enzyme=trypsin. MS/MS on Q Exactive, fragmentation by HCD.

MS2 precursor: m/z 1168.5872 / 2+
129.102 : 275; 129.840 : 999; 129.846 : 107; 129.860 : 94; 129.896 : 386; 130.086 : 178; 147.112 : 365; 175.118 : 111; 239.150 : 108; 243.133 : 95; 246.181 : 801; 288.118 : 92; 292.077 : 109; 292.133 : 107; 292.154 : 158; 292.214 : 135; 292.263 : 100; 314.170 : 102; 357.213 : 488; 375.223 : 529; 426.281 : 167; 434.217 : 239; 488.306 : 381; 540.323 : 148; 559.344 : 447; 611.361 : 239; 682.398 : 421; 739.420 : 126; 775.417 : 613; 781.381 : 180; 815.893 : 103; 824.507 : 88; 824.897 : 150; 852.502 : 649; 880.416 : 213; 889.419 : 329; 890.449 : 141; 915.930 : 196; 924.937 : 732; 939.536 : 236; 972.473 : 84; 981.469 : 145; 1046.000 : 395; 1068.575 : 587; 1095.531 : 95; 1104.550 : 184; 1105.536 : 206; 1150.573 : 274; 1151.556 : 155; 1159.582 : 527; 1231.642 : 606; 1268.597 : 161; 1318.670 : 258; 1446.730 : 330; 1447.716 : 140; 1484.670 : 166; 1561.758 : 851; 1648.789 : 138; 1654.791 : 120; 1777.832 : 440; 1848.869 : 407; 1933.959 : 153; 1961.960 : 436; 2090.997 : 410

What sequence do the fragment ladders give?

Precursor: m/z 1168.5872; charge: 2+; neutral mass: 2335.160 Da.

For the y series, read from the C-terminus and start from water plus a proton (19.018):
y1 147.112: +128.094 = K
y2 246.181: +99.069 = V
y3 375.223: +129.042 = E
y4 488.306: +113.083 = L/I
y5 559.344: +71.038 = A
y7 775.417: +216.073 = a gap that may be D + T, or E + S (this step gives no order)
y8 890.449: +115.032 = D
y10 1105.536: +215.087 = a gap that may be N + T, or Q + S (this step gives no order)
y11 1268.597: +163.061 = Y
y13 1484.670: +216.073 = a gap that may be D + T, or E + S (this step gives no order)
y15 1654.791: +170.121 = a gap that may be A + V, or G + L/I (this step gives no order)
From the last y ion to the intact peptide (MH+): 681.38 = an unread stretch

Start at 1.007 (a proton) and follow the b series from the N-terminus:
b? 426.281: +425.274 = an unread stretch
b? 540.323: +114.042 = N
b? 611.361: +71.038 = A
b? 682.398: +71.037 = A
b? 739.420: +57.022 = G
b? 852.502: +113.082 = L/I
b? 939.536: +87.034 = S
b? 1068.575: +129.039 = E
b? 1231.642: +163.067 = Y
b? 1318.670: +87.028 = S
b? 1446.730: +128.060 = Q
b? 1561.758: +115.028 = D
b? 1648.789: +87.031 = S
b? 1777.832: +129.043 = E
b? 1848.869: +71.037 = A
b? 1961.960: +113.091 = L/I
b? 2090.997: +129.037 = E
Delta mass, final b ion to full peptide (MH+ minus water): 227.16 = a gap that may be K + V (this step gives no order)

These singly charged ions give only part of the sequence: [425.274]NAAGLSEYSQDSEALEVK. Leu and Ile weigh the same, so both are written L.

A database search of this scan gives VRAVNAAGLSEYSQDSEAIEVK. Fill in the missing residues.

425.274: VRAV, 425.275 by calculation
Total: 2335.166 Da calculated, 2335.160 Da from the precursor.

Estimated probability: 0.99
Interpreted peaks: 129.102 y1-H2O | 130.086 y1-NH3 | 147.112 y1 | 239.150 b2-NH3 | 243.133 internal IE | 246.181 y2 | 288.118 internal SEA | 314.170 internal EAI | 357.213 y3-H2O | 375.223 y3 | 426.281 b4 | 488.306 y4 | 540.323 b5 | 559.344 y5 | 611.361 b6 | 682.398 b7 | 739.420 b8 | 775.417 y7 | 781.381 b15++ | 815.893 b16-H2O++ | 824.507 a9 | 824.897 b16++ | 852.502 b9 | 880.416 b17-H2O++ | 889.419 b17++ | 890.449 y8 | 915.930 b18-H2O++ | 924.937 b18++ | 939.536 b10 | 972.473 b19-H2O++ | 1046.000 b20++ | 1068.575 b11 | 1095.531 b21++ | 1105.536 y10 | 1159.582 prec-H2O++ | 1231.642 b12 | 1268.597 y11 | 1318.670 b13 | 1446.730 b14 | 1484.670 y13 | 1561.758 b15 | 1648.789 b16 | 1654.791 y15 | 1777.832 b17 | 1848.869 b18 | 1933.959 a19 | 1961.960 b19 | 2090.997 b20